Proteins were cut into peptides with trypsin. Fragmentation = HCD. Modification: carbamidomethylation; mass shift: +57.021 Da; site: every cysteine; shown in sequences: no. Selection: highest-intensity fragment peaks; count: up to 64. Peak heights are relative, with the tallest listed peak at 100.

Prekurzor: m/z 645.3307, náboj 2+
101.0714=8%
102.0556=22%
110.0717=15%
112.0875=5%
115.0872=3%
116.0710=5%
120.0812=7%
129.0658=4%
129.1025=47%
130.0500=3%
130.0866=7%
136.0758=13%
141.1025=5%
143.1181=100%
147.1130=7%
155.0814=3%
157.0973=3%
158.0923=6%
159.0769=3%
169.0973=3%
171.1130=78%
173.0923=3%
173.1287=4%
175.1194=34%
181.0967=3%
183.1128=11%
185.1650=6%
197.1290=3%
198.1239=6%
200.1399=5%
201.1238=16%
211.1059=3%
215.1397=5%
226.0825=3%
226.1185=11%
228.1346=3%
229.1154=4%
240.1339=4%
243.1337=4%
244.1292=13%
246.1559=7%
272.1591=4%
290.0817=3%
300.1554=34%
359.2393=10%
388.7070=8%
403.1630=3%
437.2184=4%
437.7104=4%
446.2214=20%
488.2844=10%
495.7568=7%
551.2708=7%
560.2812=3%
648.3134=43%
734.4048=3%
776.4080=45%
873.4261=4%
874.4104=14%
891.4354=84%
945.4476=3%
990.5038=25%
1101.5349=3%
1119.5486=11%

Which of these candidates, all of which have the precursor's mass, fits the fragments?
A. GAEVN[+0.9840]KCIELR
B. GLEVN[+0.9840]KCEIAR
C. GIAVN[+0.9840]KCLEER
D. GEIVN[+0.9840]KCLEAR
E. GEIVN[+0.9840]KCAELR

GLEVN[+0.9840]KCEIAR (B).

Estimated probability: 99%
Fragment assignments:
102.0556 → Imm-E
112.0875 → Imm-R-NH3
143.1181 → a2
158.0923 → y1-NH3
171.1130 → b2
175.1194 → y1
215.1397 → int LE-CO
243.1337 → int LE
244.1292 → int N[+0.9840]K
246.1559 → y2
272.1591 → a3
290.0817 → int CE
300.1554 → b3
359.2393 → y3
388.7070 → y6 2+
403.1630 → int CEI
437.2184 → y7-H2O 2+
437.7104 → y7-NH3 2+
446.2214 → y7 2+
488.2844 → y4
495.7568 → y8 2+
551.2708 → y9-H2O 2+
560.2812 → y9 2+
648.3134 → y5
776.4080 → y6
873.4261 → y7-H2O
874.4104 → y7-NH3
891.4354 → y7
990.5038 → y8
1101.5349 → y9-H2O
1119.5486 → y9